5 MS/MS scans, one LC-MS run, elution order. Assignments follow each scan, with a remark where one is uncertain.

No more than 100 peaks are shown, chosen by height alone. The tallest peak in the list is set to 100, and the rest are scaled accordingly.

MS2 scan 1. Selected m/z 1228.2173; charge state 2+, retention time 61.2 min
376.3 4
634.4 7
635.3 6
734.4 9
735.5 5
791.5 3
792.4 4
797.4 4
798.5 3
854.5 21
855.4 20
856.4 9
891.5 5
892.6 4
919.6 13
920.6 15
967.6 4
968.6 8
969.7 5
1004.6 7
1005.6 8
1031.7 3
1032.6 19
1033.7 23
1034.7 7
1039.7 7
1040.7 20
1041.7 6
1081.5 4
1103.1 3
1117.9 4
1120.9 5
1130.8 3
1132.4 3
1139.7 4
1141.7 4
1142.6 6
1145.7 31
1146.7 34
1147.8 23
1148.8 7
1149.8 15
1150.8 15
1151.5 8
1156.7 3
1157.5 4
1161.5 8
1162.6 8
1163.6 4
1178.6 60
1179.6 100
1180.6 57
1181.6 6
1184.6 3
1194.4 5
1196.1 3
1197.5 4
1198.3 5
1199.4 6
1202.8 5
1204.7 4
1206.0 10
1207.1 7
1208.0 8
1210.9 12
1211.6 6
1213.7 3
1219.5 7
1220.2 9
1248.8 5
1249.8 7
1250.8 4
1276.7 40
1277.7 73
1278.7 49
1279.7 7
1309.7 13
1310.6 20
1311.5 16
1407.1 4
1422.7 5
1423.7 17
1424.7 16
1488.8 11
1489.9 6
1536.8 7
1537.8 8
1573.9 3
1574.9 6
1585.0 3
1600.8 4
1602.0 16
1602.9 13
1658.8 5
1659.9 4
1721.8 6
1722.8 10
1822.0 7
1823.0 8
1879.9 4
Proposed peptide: [+229.1629]-FK[+229.1629]GQILMPN[+0.9840]IGYGSNK[+229.1629], probability 0.60; else [+229.1629]-FK[+229.1629]GQ[+0.9840]ILMPNIGYGSNK[+229.1629], probability 0.25
Ion assignments (first sequence): 376.3 -> y1, 634.4 -> y4, 734.4 -> b2, 735.5 -> b2 iso1, 791.5 -> b3, 797.4 -> y5, 854.5 -> y6, 891.5 -> a4, 919.6 -> b4, 967.6 -> y7, 1004.6 -> a5, 1032.6 -> b5, 1145.7 -> b6, 1161.5 -> y9-H2O, 1162.6 -> y9-NH3, 1163.6 -> y9-NH3 iso1, 1179.6 -> y9, 1180.6 -> y9 iso1, 1220.2 -> parent-NH3^2, 1248.8 -> a7, 1276.7 -> b7, 1310.6 -> y10, 1311.5 -> y10 iso1, 1423.7 -> y11, 1424.7 -> y11 iso1, 1488.8 -> b9, 1489.9 -> b9 iso1, 1536.8 -> y12, 1537.8 -> y12 iso1, 1573.9 -> a10, 1585.0 -> b10-NH3, 1602.0 -> b10, 1602.9 -> b10 iso1, 1658.8 -> b11, 1659.9 -> b11 iso1, 1721.8 -> y14, 1822.0 -> b12, 1823.0 -> b12 iso1

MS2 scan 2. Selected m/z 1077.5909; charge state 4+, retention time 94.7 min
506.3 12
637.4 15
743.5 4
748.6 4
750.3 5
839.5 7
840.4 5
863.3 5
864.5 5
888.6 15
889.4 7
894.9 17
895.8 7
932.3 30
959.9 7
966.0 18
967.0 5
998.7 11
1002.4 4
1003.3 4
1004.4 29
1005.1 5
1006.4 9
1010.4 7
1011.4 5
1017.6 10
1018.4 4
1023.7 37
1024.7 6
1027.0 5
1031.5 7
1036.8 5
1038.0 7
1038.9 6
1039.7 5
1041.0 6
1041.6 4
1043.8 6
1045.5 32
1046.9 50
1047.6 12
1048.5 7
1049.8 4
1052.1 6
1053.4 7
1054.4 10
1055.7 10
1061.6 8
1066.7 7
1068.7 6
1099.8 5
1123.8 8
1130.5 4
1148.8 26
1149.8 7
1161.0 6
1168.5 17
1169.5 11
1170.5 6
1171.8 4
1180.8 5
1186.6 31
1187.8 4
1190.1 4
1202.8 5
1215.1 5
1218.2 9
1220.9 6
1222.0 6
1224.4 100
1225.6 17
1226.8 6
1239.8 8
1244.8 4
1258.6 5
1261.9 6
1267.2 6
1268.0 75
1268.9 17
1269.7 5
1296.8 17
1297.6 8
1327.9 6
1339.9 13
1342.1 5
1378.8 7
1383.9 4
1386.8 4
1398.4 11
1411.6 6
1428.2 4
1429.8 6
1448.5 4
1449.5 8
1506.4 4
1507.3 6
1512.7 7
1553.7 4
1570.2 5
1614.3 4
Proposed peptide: [+229.1629]-LK[+229.1629]PAFIK[+229.1629]PYGTVTAANSSFLTDGASAM[+15.9949]LIMSEDR as its M+1 isotope, probability 0.85; else [+229.1629]-LK[+229.1629]PAFIK[+229.1629]PYGTVTAAN[+0.9840]SSFLTDGASAM[+15.9949]LIMSEDR, probability 0.10
A deamidated peptide is hard to tell from a heavier isotope of the unmodified one.
Modified residues: a TMT 6/10/11-plex tag on the N-terminus, a TMT 6/10/11-plex tag on K2, a TMT 6/10/11-plex tag on K7 and oxidation on M27
Ion assignments (first sequence): 506.3 -> y4, 637.4 -> y5, 750.3 -> y6, 894.9 -> b19^3, 1004.4 -> b22^3, 1010.4 -> y8, 1011.4 -> y8 iso1, 1023.7 -> b23^3, 1046.9 -> b24^3, 1066.7 -> y20^2, 1123.8 -> b15^2, 1148.8 -> b27^3, 1168.5 -> y10, 1169.5 -> y10 iso1, 1186.6 -> b28^3, 1224.4 -> b17^2 or b29^3, 1239.8 -> y11, 1268.0 -> b18^2, 1296.8 -> y12 or b31^3, 1339.9 -> b32^3, 1448.5 -> b21^2, 1512.7 -> y14

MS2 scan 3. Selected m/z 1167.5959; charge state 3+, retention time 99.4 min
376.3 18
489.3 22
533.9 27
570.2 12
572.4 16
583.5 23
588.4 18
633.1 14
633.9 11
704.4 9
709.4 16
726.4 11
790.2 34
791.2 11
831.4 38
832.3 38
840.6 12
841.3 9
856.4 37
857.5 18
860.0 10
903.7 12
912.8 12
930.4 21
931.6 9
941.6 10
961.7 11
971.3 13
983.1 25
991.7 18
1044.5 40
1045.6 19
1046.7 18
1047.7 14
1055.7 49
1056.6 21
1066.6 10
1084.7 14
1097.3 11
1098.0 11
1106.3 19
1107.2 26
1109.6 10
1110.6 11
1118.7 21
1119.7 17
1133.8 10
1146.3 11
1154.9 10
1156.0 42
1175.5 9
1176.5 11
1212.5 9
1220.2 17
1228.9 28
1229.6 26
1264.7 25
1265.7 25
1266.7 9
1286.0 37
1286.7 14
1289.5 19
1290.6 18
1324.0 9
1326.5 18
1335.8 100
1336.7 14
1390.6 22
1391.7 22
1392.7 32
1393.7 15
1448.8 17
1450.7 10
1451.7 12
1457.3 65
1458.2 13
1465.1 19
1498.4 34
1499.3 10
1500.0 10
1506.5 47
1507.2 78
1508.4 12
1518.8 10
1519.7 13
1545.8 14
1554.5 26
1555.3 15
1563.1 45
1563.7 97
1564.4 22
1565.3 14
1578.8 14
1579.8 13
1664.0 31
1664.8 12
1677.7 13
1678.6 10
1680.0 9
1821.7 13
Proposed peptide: [+229.1629]-LNDHFPLVVWQTGSGTQTNMN[+0.9840]VNEVISNR, probability 0.40; else [+229.1629]-LNDHFPLVVWQTGSGTQTN[+0.9840]MNVNEVISNR, probability 0.25; else [+229.1629]-LNDHFPLVVWQTGSGTQ[+0.9840]TNMNVNEVISNR, probability 0.20
Same sequence; the site is what is uncertain.
Ion assignments (first sequence): 376.3 -> y3, 489.3 -> y4, 533.9 -> b7^2, 570.2 -> y5-H2O, 572.4 -> b3, 583.5 -> b8^2, 588.4 -> y5, 633.1 -> b9^2, 709.4 -> b4, 790.2 -> b11^2, 831.4 -> y7, 840.6 -> b12^2, 856.4 -> b5, 857.5 -> b5 iso1, 912.8 -> b14^2, 930.4 -> y8, 931.6 -> y8 iso1, 991.7 -> b16^2, 1055.7 -> b17^2, 1066.6 -> b7, 1097.3 -> b18-H2O^2, 1106.3 -> b18^2, 1176.5 -> y10, 1228.9 -> b20^2, 1264.7 -> b9, 1286.0 -> b21^2, 1335.8 -> b22^2, 1391.7 -> y12, 1392.7 -> b23^2, 1450.7 -> b10, 1457.3 -> b24^2, 1465.1 -> y26^2, 1507.2 -> b25^2, 1519.7 -> y13, 1563.7 -> b26^2, 1578.8 -> b11, 1664.0 -> b28^2, 1677.7 -> y15, 1678.6 -> y15 iso1, 1680.0 -> b12, 1821.7 -> y17

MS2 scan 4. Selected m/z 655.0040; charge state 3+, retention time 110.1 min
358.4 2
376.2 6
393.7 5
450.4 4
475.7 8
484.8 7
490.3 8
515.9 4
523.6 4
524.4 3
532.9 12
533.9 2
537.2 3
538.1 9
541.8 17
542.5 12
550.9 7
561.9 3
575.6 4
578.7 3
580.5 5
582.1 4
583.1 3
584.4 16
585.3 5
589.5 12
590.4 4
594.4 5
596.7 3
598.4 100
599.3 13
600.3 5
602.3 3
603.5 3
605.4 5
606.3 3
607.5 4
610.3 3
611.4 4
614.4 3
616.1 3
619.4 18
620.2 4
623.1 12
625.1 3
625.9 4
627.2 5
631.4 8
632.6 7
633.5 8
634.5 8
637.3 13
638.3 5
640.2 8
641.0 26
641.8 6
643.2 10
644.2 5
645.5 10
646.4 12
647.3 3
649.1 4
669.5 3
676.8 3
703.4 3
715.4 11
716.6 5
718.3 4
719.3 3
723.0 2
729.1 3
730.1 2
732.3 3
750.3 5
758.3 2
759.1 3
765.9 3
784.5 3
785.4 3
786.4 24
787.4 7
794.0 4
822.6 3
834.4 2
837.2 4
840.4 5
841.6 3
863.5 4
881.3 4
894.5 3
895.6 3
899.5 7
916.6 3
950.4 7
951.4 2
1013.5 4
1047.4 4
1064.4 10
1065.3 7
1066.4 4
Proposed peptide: [+229.1629]-FIPGAALNS[-18.0106]MTDMLDR, probability 0.55; else [+229.1629]-FIPGAALNSMTD[-18.0106]MLDR, probability 0.15; else [+229.1629]-FIPGAALNSMTDMLD[-18.0106]R, probability 0.10; else [+229.1629]-FIPGAALNSMT[-18.0106]DMLDR, probability 0.05
Same sequence; the site is what is uncertain.
Ion assignments (first sequence): 490.3 -> b2, 532.9 -> y9^2 or b9-H2O^2, 541.8 -> b9^2, 589.5 -> y10^2, 598.4 -> b10-H2O^2, 715.4 -> b5 or b12^2, 750.3 -> y6, 786.4 -> b6, 787.4 -> b6 iso1, 881.3 -> y7, 899.5 -> b7, 950.4 -> y8, 951.4 -> y8 iso1, 1013.5 -> b8, 1064.4 -> y9, 1065.3 -> y9 iso1

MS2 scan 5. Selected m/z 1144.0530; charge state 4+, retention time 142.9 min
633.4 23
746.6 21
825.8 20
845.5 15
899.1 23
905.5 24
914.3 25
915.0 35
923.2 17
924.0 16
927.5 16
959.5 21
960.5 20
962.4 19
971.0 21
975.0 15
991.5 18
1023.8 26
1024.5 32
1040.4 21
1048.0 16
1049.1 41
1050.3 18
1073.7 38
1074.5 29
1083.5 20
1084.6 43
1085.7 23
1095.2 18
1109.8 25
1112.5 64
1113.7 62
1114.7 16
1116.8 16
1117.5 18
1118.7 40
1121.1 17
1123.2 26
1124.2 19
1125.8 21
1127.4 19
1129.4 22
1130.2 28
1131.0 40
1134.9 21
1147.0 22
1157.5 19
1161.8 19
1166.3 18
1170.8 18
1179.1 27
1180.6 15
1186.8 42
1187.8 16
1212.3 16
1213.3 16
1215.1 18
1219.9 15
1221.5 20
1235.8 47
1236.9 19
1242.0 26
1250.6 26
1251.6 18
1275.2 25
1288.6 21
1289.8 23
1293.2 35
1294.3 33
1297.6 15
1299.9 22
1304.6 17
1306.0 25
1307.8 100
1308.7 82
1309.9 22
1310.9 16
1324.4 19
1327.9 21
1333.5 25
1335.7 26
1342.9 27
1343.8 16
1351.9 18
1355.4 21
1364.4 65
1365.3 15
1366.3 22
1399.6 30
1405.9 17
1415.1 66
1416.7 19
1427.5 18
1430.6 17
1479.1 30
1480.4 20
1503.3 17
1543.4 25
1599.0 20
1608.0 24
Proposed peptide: [+229.1629]-STSMSGFSNTEEEQTLNQLLVEMDGMGTTDHVIVLASTNR as its M+1 isotope, probability 0.70; else [+229.1629]-STSMSGFSN[+0.9840]TEEEQTLNQLLVEMDGMGTTDHVIVLASTNR, probability 0.15
A deamidated peptide is hard to tell from a heavier isotope of the unmodified one.
Ion assignments (first sequence): 927.5 -> b7, 1073.7 -> y20^2, 1109.8 -> y10, 1130.2 -> y21^2, 1186.8 -> y22^2, 1250.6 -> y23^2, 1307.8 -> y24^2, 1364.4 -> y25^2, 1415.1 -> y26^2, 1543.4 -> y28^2, 1608.0 -> y29^2

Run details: organism=Mus musculus. The study developed a mass spectrometric method to detect selenium incorporated into proteins in place of sulfur, focusing on thermogenic adipose tissue in mice. It examined facultative selenocysteine incorporation at cysteine sites such as UCP1 C253 and the effect of dietary selenium supplementation. Proteins were subjected to digestion with trypsin. Note that the data were acquired on LTQ Orbitrap Velos with CID fragmentation. Fragment m/z values are accurate only to about 0.5.